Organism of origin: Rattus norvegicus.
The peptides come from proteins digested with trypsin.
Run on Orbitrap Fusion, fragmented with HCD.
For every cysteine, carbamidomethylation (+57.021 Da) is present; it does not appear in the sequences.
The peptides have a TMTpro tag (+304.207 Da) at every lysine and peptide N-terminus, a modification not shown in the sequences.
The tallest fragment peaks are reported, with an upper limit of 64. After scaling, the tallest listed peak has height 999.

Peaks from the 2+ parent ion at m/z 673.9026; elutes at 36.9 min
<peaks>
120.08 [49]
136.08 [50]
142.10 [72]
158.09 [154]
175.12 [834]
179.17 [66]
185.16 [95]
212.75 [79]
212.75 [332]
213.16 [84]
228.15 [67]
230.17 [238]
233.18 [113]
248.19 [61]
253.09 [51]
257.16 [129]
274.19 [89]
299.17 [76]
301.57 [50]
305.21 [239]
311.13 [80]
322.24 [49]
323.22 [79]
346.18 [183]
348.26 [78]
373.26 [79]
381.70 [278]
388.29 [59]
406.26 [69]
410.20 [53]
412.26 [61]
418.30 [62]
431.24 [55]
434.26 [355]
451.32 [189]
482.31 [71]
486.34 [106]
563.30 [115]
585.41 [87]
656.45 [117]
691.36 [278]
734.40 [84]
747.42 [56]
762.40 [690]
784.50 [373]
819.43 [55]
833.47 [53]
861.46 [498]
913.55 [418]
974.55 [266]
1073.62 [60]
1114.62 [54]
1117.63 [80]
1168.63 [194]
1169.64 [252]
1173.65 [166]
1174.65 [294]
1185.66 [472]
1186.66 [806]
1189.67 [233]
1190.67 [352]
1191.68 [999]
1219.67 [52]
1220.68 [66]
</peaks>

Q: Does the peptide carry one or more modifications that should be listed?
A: No, none to report.

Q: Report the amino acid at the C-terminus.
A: That is arginine (R).

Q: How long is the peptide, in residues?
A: A total of 9 residues.

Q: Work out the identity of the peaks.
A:
175.12,y1 +R
274.19,y2 +V
373.26,y3 +V
486.34,y4 +L
585.41,y5 +V
656.45,y6 +A
784.50,y7 +Q
913.55,y8 +E
434.26,b1 +E
563.30,b2 +E
691.36,b3 +Q
762.40,b4 +A
861.46,b5 +V
974.55,b6 +L
1073.62,b7 +V
158.09,y1-NH3
257.16,y2-NH3
406.26,a1
734.40,a4
833.47,a5
299.17,int QAV
412.26,int QAVL
305.21,tag ion

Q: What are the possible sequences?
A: {"EEQAVLVVR": 0.99}

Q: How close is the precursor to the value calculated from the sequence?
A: Error in ppm: +1.2 (calculated m/z 673.9018).